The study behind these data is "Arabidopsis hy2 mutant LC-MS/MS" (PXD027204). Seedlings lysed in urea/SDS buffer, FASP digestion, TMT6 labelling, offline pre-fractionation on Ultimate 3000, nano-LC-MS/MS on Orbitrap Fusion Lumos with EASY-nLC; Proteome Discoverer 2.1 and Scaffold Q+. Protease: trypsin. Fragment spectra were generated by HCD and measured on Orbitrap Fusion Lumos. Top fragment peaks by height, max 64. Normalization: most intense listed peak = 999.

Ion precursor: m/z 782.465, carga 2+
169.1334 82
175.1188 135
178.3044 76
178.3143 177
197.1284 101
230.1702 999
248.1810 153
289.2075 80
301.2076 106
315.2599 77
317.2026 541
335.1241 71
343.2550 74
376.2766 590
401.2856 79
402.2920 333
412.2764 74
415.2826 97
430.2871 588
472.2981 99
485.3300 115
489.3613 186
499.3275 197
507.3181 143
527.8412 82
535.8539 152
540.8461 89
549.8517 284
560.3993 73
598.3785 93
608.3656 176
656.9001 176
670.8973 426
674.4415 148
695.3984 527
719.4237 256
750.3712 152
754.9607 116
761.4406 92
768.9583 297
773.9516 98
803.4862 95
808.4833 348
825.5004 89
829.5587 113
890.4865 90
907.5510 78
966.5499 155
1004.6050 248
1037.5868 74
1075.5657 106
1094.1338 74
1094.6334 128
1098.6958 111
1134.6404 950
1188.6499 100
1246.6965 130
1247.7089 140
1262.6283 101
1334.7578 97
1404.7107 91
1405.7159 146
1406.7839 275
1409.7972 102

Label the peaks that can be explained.
230.1702	intact tag
289.2075	a1
317.2026	b1
376.2766	y1
402.2920	a2
412.2764	b2-H2O
430.2871	b2
489.3613	y2
560.3993	y3
598.3785	b4
674.4415	y4
761.4406	b5
773.9516	precursor-NH3²⁺
803.4862	y5
890.4865	b6
966.5499	y6
1037.5868	y7
1075.5657	b8
1134.6404	y8
1188.6499	b9

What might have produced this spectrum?
[+229.1629]-SIPAYENALK[+229.1629]
Confidence in the match: secure

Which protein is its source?
Ribosome biogenesis protein BOP1 homolog (BOP1, F4IH25), residues 362 to 371 (shared; other genes: 4).

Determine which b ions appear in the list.
b1, b2, b4, b5, b6, b8 and b9.

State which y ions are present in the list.
y1, y2, y3, y4, y5, y6, y7 and y8.

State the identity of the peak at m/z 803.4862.
What appears at m/z 803.4862 is y5, namely the last 5 residues (ENALK), charge 1+.